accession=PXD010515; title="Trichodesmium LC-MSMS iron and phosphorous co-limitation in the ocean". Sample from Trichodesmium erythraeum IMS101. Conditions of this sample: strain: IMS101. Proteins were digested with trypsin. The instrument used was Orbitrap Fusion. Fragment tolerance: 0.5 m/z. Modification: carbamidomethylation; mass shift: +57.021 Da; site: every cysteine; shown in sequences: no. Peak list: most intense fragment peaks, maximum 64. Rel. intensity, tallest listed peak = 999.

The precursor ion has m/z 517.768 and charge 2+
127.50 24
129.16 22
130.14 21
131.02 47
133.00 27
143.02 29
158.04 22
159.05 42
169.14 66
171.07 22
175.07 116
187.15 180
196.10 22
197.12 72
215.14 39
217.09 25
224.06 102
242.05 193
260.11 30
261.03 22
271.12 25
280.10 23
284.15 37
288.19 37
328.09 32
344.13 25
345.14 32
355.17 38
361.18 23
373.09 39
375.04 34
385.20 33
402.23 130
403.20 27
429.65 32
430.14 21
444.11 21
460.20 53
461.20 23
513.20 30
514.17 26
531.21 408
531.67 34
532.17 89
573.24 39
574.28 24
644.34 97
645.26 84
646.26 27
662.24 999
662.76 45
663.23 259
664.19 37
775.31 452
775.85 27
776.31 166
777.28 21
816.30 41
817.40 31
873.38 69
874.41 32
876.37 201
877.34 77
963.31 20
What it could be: {"ASTLMENLR": "firm, 99%"}
Mods: none | Molecular formula: C42H75N13O15S | Theoretical neutral mass: 1033.5226 Da | Backbone bonds with an ion: 7 of 8 | From protein: phosphoglucomutase (alpha-D-glucose-1,6-bisphosphate-dependent) (Tery_1084, Q116X2) | Protein positions: 426-434 | Protein's organism: Trichodesmium erythraeum | Precursor neutral mass: 1033.521 Da | Order not fixed by the main ion series: A1-S2
Annotation: 662.24: y5 | 775.31: y6 | 531.21: y4 | 876.37: y7 | 242.05: b3-H2O | 402.23: y3 | 175.07: y1 | 644.34: y5-H2O | 877.34: y7 isotope | 131.02: a2 | 159.05: b2 | 373.09: b4 | 355.17: b4-H2O | 288.19: y2 | 385.20: y3-NH3 | 345.14: a4 | 513.20: y4-H2O | 260.11: b3 | 403.20: y3 isotope | 271.12: y2-NH3 | 158.04: y1-NH3